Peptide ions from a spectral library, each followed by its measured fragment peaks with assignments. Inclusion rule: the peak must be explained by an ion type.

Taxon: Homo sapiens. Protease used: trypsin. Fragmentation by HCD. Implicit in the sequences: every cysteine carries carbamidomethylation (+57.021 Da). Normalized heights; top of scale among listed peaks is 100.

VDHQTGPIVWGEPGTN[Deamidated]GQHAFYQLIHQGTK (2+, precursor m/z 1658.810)
155.082 5 internal GP
352.161 6 b3
433.237 11 y4
480.222 23 b4
570.297 50 y5
581.268 24 b5
620.275 7 b6-H2O
638.287 9 b6
683.382 9 y6
848.424 40 b8
947.495 52 b9
1133.569 28 b10
1234.664 10 y10
1319.638 49 b12
1442.733 12 y12
1474.739 8 y27-NH3²⁺
1551.774 21 y28²⁺
1627.839 100 y14
1649.812 33 parent-H2O²⁺
1689.790 60 b16
1997.995 55 y18
2184.061 25 y20
2370.124 11 y21
Estimated probability: 99%

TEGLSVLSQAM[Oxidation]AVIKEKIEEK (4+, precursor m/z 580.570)
101.072 10 immonium Q
102.055 10 immonium E
129.102 100 y1-H2O
130.087 10 y1-NH3
147.113 15 y1
203.103 46 y3²⁺
231.098 31 b2
258.145 26 y2-H2O
276.155 15 y2
287.134 8 internal SQA
288.119 20 b3
290.117 8 internal AM[Oxidation]A
387.188 10 y3-H2O
405.199 7 y3
470.225 7 b5-H2O
518.280 9 y4
569.293 16 b6-H2O
593.853 6 y10²⁺
635.378 9 y11-CH4SO²⁺
646.374 8 y5
667.368 6 y11²⁺
670.890 13 y12-CH4SO²⁺
702.895 16 y12²⁺
758.403 11 y6-NH3
775.414 13 y6
778.439 21 y14-CH4SO²⁺
810.438 20 y14²⁺
903.516 20 y7
1016.598 18 y8
1115.664 8 y9
1186.698 9 y10
Estimated probability: 99%